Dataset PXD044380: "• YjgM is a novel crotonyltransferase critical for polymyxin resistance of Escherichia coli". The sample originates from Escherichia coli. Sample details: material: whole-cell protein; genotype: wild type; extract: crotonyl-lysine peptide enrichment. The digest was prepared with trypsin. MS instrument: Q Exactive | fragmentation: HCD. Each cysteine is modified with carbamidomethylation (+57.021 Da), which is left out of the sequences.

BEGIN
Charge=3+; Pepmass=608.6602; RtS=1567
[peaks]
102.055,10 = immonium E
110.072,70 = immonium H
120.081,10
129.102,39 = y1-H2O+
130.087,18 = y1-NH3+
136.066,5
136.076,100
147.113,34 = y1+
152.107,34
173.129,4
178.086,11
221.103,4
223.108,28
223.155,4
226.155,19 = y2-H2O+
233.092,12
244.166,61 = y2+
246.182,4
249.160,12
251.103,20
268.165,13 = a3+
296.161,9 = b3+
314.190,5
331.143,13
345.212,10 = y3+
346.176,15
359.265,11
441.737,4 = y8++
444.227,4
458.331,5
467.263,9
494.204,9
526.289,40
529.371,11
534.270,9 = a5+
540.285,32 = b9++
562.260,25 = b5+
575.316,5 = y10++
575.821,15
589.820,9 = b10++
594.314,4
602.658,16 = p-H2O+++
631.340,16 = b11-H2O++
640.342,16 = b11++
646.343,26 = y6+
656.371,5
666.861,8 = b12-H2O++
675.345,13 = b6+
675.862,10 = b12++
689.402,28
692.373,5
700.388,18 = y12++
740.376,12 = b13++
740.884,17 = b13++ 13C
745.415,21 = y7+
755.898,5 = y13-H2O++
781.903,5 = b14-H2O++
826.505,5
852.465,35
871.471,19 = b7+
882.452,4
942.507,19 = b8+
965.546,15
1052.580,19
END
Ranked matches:
- (-17.03)-QAIEHIK(+68.03)AHVTAETPK, 99%
Formula: C82H130N22O25; Theoretical neutral mass: 1822.9577 Da; Precursor mass error: +0.6 ppm; Share of listed intensity explained: 54%; Bond coverage: 13 of 15; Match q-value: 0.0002; Protein: Toxin-antitoxin biofilm protein TabA (tabA, P0AF96); Position in protein: 19-34